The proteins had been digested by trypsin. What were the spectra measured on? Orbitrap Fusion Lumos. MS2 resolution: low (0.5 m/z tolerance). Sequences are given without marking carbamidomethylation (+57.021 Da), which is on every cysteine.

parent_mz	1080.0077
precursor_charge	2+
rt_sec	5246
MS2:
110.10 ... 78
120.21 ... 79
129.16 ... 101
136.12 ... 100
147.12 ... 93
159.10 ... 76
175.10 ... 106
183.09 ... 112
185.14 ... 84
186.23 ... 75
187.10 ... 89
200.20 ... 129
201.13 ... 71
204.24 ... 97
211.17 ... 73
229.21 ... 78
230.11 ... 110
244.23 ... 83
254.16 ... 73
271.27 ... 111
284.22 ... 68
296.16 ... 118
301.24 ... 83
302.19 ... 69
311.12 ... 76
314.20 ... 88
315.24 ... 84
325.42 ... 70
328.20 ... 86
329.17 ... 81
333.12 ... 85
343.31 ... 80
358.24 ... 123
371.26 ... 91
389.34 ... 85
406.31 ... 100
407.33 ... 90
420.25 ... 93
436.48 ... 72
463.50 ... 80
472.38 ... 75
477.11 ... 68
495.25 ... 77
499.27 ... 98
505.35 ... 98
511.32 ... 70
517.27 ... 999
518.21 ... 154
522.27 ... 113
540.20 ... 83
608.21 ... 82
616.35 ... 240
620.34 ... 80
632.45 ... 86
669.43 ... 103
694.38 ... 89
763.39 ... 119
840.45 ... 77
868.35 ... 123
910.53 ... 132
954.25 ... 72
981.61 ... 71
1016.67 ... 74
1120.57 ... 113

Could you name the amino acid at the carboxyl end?
It is lysine (K).

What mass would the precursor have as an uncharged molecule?
2158.001 Da = 2 × (m/z − 1.00728).

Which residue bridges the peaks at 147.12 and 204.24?
Gap of 57.12 observed, consistent with residue mass 57.02 for glycine (G).

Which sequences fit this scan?
EAAGNGGFGYDPIFFVPSEGK 99%

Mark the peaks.
y1: 147.12
y2: 204.24
y3: 333.12
y4: 420.25
y5: 517.27
y6: 616.35
y7: 763.39
y8: 910.53
y10: 1120.57
b2: 201.13
b4: 329.17
y1-H2O: 129.16
y2-NH3: 187.10
y5-H2O: 499.27
b2-H2O: 183.09
b3-H2O: 254.16
b4-H2O: 311.12
b7-NH3: 540.20
a3: 244.23
a4: 301.24
a6: 472.38
F immonium: 120.21
Y immonium: 136.12
y5 M+1: 518.21